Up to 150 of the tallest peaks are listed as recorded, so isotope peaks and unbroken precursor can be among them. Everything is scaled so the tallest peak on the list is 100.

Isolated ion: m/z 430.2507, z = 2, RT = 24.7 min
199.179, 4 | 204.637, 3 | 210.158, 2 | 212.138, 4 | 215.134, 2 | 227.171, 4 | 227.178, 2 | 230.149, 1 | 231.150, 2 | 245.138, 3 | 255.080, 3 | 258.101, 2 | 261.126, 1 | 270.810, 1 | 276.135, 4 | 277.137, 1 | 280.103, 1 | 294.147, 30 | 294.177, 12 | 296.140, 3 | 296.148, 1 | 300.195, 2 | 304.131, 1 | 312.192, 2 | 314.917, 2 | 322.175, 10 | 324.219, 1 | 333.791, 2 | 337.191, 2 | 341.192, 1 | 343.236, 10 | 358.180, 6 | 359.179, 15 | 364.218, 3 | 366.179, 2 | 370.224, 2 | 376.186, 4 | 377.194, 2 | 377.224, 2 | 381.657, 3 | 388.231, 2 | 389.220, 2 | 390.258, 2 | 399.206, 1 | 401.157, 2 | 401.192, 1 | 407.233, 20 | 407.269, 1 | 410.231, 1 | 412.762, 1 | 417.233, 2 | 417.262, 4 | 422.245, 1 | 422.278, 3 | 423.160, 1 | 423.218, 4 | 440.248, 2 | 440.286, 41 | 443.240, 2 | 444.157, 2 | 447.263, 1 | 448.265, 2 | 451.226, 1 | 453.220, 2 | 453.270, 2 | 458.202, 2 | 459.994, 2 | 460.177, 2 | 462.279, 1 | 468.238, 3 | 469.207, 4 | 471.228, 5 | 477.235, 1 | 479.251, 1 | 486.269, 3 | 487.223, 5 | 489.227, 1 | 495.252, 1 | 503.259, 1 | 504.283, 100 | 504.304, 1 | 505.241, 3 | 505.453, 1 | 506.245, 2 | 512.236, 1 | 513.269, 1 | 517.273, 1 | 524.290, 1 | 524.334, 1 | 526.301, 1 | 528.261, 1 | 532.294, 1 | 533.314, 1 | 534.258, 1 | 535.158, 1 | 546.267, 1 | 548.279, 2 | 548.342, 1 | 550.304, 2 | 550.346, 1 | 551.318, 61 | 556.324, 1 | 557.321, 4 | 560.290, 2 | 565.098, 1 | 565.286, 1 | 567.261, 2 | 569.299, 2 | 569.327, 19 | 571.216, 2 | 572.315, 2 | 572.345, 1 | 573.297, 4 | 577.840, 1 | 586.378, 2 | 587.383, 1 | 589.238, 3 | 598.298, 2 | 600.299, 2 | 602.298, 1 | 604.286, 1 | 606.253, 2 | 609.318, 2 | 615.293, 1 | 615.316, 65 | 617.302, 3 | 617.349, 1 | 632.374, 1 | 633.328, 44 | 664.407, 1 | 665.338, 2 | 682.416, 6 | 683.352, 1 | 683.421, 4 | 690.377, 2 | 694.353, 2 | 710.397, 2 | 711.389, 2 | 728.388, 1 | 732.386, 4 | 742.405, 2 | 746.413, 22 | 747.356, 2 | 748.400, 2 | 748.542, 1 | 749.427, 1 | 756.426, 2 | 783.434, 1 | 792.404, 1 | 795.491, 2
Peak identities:
294.147 → y2+
407.233 → y3+
504.283 → y4+
633.328 → y5+
746.413 → y6+
227.178 → b2+
453.270 → b4+
230.149 → y2-CH4SO+
276.135 → y2-H2O+
343.236 → y3-CH4SO+
389.220 → y3-H2O+
440.286 → y4-CH4SO+
569.327 → y5-CH4SO+
615.316 → y5-H2O+
682.416 → y6-CH4SO+
548.342 → b5-H2O+
199.179 → a2+
261.126 → internal-IM(ox)
358.180 → internal-PIM(ox)
487.223 → internal-EPIM(ox)
277.137 → y2-H2O+ M+1
683.421 → y6-CH4SO+ M+1
Peptide call: LLEPIM(ox)K
Confidence: very high
Not ruled out: none in contention
Error: -1.9 ppm | Backbone bonds with an ion: 5 of 6 | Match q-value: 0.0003 | Observed mass: 858.487 Da

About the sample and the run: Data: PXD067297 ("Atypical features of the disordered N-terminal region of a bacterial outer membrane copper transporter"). The analysed material came from Caulobacter vibrioides NA1000. Conditions of this sample: strain: NA1000; medium: PYE. Peptides were produced with trypsin as the protease. Note that the instrument was timsTOF Pro.